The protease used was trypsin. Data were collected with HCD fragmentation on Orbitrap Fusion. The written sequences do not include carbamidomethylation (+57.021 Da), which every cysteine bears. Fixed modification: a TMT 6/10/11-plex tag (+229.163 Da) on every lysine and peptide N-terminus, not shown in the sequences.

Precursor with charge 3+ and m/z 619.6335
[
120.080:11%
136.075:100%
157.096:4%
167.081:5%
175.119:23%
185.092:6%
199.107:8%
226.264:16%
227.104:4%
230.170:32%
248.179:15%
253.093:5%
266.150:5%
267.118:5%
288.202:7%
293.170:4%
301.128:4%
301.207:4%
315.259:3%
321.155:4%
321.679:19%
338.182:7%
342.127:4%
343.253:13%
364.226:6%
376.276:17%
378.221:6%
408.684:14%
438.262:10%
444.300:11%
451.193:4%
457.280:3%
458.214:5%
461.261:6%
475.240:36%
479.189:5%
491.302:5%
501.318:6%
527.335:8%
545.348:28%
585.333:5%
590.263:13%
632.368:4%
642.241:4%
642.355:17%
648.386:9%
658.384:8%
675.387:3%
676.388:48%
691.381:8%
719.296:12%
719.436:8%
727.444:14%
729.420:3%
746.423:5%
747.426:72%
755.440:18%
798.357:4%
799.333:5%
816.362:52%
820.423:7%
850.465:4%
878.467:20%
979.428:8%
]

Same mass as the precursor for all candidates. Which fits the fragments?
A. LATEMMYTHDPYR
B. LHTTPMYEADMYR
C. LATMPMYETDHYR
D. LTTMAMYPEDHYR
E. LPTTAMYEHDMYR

D = LTTMAMYPEDHYR. Number of matched b and y ions: 3 for A, 3 for B, 5 for C, 13 for D and 3 for E.

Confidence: 99%
Peak identities: 136.08 [imm Y], 175.12 [y1+], 199.11 [int. PE-CO], 227.10 [int. PE], 230.17 [intact tag], 253.09 [int. DH], 301.13 [int. HY], 315.26 [a1+], 321.16 [y2-NH3+], 338.18 [y2+], 342.13 [int. PED], 343.25 [b1+], 408.68 [y6++], 444.30 [b2+], 458.21 [y3-NH3+], 475.24 [y3+], 479.19 [int. PEDH], 527.34 [b3-H2O+], 545.35 [b3+], 590.26 [y4+], 658.38 [b4-H2O+], 676.39 [b4+], 729.42 [b5-H2O+], 747.43 [b5+], 798.36 [y6-H2O+], 799.33 [y6-NH3+], 816.36 [y6+], 850.47 [a6+], 878.47 [b6+], 979.43 [y7+]